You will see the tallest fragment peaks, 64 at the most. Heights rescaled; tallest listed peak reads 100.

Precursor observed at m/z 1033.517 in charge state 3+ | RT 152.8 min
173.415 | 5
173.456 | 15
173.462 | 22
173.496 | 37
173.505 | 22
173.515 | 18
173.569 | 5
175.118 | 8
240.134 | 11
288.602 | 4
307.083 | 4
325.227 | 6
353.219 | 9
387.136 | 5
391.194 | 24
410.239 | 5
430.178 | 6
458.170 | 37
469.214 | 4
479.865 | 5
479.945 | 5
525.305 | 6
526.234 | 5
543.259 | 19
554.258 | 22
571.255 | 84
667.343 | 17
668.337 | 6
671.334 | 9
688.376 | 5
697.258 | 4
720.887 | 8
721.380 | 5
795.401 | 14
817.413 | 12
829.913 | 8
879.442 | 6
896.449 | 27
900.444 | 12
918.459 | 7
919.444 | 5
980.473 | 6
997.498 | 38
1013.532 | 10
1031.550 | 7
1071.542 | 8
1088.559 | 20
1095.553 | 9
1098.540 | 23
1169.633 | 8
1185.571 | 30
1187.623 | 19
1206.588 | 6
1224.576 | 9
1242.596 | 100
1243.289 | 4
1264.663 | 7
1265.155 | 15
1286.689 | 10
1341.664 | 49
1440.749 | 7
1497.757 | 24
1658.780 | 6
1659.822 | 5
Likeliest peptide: GC(+58.01)PAALPLSNLYETLGVVGSTTTQLYTDR (confidence 0.99)
Mods: carboxymethylation on C2; Elemental formula: C135H216N34O47S; Explained intensity: 64%; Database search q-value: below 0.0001; Measured neutral mass: 3097.529 Da
Explained peaks: 175.118 [y1], 240.134 [int. PAA], 353.219 [int. PAAL], 387.136 [b4], 391.194 [y3], 430.178 [a5], 458.170 [b5], 525.305 [int. PLSNL], 543.259 [a6], 554.258 [y4], 571.255 [b6], 667.343 [y5], 671.334 [y12^2], 795.401 [y6], 896.449 [y7], 980.473 [y8-17], 997.498 [y8], 1095.553 [b11], 1098.540 [y9], 1185.571 [y10], 1224.576 [y11-18], 1242.596 [y11], 1264.663 [y23^2], 1265.155 [y23^2 M+1], 1341.664 [y12], 1440.749 [y13], 1497.757 [y14]

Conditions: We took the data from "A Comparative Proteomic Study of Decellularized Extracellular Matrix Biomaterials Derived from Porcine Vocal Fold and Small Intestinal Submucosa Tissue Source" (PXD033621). The sample was obtained from Sus scrofa. Sample conditions: material: vocal fold; treatment: native (not decellularized). Proteolysis was carried out with trypsin. Measured on Orbitrap Fusion.